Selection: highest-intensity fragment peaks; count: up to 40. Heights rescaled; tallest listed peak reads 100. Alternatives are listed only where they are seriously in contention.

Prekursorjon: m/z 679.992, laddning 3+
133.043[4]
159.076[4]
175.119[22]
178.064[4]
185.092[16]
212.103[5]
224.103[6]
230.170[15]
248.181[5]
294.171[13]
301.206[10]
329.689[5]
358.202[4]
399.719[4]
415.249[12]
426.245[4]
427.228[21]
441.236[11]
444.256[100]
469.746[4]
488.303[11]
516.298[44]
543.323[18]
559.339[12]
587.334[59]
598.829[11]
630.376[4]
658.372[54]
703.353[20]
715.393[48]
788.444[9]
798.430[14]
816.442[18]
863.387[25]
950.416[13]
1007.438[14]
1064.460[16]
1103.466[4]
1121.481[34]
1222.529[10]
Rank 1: [+229.1629]-ANTAAGTTGGGSC[+57.0215]C[+57.0215]VPTAR
Match confidence: high, 99%
Calculated mass: 2036.9571 Da | Bond coverage: 16 of 18 | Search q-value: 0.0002 | Source protein: Inhibin beta C chain (INHBC, P55103) | Taxon: Homo sapiens | Observed mass: 2036.954 Da | Stretches of unproven order: P16-A18
Peaks accounted for: 133.043 = immonium C(cam) | 159.076 = internal-GT | 175.119 = y1 | 230.170 = intact tag | 301.206 = b1 | 415.249 = b2 | 426.245 = y4-H2O | 427.228 = y4-NH3 | 444.256 = y4 | 488.303 = a3 | 516.298 = b3 | 543.323 = y5 | 559.339 = a4 | 587.334 = b4 | 630.376 = a5 | 658.372 = b5 | 703.353 = y6 | 715.393 = b6 | 788.444 = a7 | 798.430 = b7-H2O | 816.442 = b7 | 863.387 = y7 | 950.416 = y8 | 1007.438 = y9 | 1064.460 = y10 | 1103.466 = y11-H2O | 1121.481 = y11 | 1222.529 = y12

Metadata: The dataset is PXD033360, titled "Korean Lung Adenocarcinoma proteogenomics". The sample was prepared from Homo sapiens. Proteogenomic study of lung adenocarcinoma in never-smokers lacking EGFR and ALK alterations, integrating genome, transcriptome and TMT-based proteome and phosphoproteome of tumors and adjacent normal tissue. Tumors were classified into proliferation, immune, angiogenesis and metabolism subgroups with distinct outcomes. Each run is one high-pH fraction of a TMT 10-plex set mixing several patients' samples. Conditions of this sample: material: lung tissue; clinical group: never-smoker lung adenocarcinoma without EGFR or ALK alteration; extract: tryptic peptides, high-pH reversed-phase fraction, global proteome; fraction: 24. The peptides come from proteins digested with trypsin. The peptide ions were fragmented by HCD; the mass spectrometer was Q Exactive.